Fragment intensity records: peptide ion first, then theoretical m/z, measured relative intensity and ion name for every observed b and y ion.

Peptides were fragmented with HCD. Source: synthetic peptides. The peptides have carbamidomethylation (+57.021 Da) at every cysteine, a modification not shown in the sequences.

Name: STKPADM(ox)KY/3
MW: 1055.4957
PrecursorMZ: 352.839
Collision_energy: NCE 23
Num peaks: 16
182.081 112 y(1)
189.087 157 b(2)
243.140 20 b(5) 2+
286.623 20 y(4) 2+
300.653 41 b(6) 2+
310.176 75 y(2)
317.182 24 b(3)
370.668 232 y(6) 2+
434.715 985 y(7) 2+
438.218 25 b(8) 2+
457.212 208 y(3)
485.239 606 y(8) 2+
572.238 156 y(4)
600.299 27 b(6)
643.276 61 y(5)
740.328 999 y(6)

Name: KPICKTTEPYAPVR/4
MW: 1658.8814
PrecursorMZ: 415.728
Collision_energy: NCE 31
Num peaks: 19
175.119 297 y(1)
186.124 278 y(3) 2+
221.642 25 y(4) 2+
226.155 51 b(2)
274.187 149 y(2)
339.239 63 b(3)
351.700 19 y(6) 2+
371.240 999 y(3)
415.234 75 b(7) 2+
442.277 305 y(4)
479.755 178 b(8) 2+
499.270 43 b(4)
511.269 24 y(13) 3+
517.269 37 y(9) 2+
528.281 320 b(9) 2+
609.813 129 b(10) 2+
702.393 18 y(6)
728.412 9 b(6)
958.503 33 b(8)

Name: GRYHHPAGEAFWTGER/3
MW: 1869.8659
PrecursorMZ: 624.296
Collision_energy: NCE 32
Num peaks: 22
175.119 352 y(1)
181.095 178 y(3) 2+
326.159 366 b(5) 2+
410.204 171 b(7) 2+
438.715 152 b(8) 2+
462.231 258 y(4)
503.236 306 b(9) 2+
514.252 617 b(4)
538.755 241 b(10) 2+
562.262 66 y(10) 2+
610.788 494 y(11) 2+
612.289 108 b(11) 2+
648.310 282 y(5)
651.311 999 b(5)
679.318 137 y(12) 2+
705.329 160 b(12) 2+
795.378 296 y(6)
866.416 310 y(7)
907.430 111 y(15) 2+
1052.480 399 y(9)
1123.517 198 y(10)
1220.569 277 y(11)

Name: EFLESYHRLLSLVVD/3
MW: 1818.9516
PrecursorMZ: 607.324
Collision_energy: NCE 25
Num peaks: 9
134.045 321 y(1)
233.113 390 y(2)
588.296 40 b(9) 2+
644.838 76 b(10) 2+
688.354 179 b(11) 2+
744.896 486 b(12) 2+
772.428 27 y(13) 2+
794.430 999 b(13) 2+
843.964 211 b(14) 2+

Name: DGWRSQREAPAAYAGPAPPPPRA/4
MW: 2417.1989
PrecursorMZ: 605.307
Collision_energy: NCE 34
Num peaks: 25
220.634 36 y(4) 2+
269.161 223 y(5) 2+
317.687 757 y(6) 2+
343.209 24 y(3)
401.732 20 y(8) 2+
440.262 215 y(4)
443.718 14 b(7) 2+
508.239 17 b(8) 2+
520.583 10 b(14) 3+
537.314 446 y(5)
547.293 12 y(11) 2+
606.320 11 y(18) 3+
618.330 24 y(13) 2+
627.802 42 b(11) 2+
634.367 876 y(6)
660.322 15 b(19) 3+
663.321 402 b(12) 2+
705.404 82 y(7)
744.853 340 b(13) 2+
780.371 147 b(14) 2+
802.457 52 y(8)
808.882 999 b(15) 2+
857.408 32 b(16) 2+
859.478 27 y(9)
892.927 172 b(17) 2+

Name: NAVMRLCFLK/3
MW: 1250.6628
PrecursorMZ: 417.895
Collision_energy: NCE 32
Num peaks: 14
147.113 522 y(1)
186.087 114 b(2)
204.136 14 y(3) 2+
260.197 177 y(2)
285.156 34 b(3)
407.265 77 y(3)
418.744 214 y(6) 2+
423.210 70 b(7) 2+
484.264 999 y(7) 2+
533.799 392 y(8) 2+
567.296 70 y(4)
569.317 172 y(9) 2+
836.481 15 y(6)
967.522 43 y(7)

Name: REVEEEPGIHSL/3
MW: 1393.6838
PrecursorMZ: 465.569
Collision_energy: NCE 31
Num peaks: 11
110.071 304 imm. H
132.102 219 y(1)
219.134 103 y(2)
312.179 480 y(6) 2+
356.193 278 y(3)
385.219 369 b(3)
514.262 619 b(4)
526.298 155 y(5)
623.351 514 y(6)
643.305 999 b(5)
772.347 357 b(6)

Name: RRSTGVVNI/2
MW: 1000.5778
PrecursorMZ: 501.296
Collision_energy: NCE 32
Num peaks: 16
132.102 7 y(1)
246.145 26 y(2)
279.659 5 b(5) 2+
313.210 4 b(2)
329.193 14 b(6) 2+
345.213 4 y(3)
378.727 31 b(7) 2+
400.242 8 b(3)
435.749 50 b(8) 2+
501.289 999 b(4)
501.303 999 y(5)
558.311 2 b(5)
657.379 9 b(6)
756.448 12 b(7)
845.484 2 y(8)
870.490 5 b(8)

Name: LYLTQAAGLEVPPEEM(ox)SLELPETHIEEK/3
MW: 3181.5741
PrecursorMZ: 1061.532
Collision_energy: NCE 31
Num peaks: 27
147.113 25 y(1)
276.155 61 y(2)
277.155 430 b(2)
390.239 101 b(3)
405.198 85 y(3)
491.286 62 b(4)
491.746 57 y(8) 2+
518.282 123 y(4)
548.288 22 y(9) 2+
655.341 142 y(5)
669.351 18 y(11) 2+
690.382 73 b(6)
756.389 129 y(6)
761.419 22 b(7)
818.441 67 b(8)
885.431 23 y(7)
931.525 18 b(9)
963.954 58 y(16) 2+
982.484 642 y(8)
1012.480 999 y(17) 2+
1060.567 37 b(10)
1062.014 120 y(18) 2+
1095.568 198 y(9)
1159.636 30 b(11)
1224.611 118 y(10)
1337.695 48 y(11)
1424.727 53 y(12)

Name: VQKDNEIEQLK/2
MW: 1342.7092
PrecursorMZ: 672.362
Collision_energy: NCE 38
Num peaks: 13
147.113 999 y(1)
228.134 403 b(2)
260.197 416 y(2)
388.255 226 y(3)
517.298 507 y(4)
558.798 136 y(9) 2+
630.382 332 y(5)
714.342 65 b(6)
759.425 161 y(6)
873.468 296 y(7)
956.468 53 b(8)
988.495 543 y(8)
1116.589 424 y(9)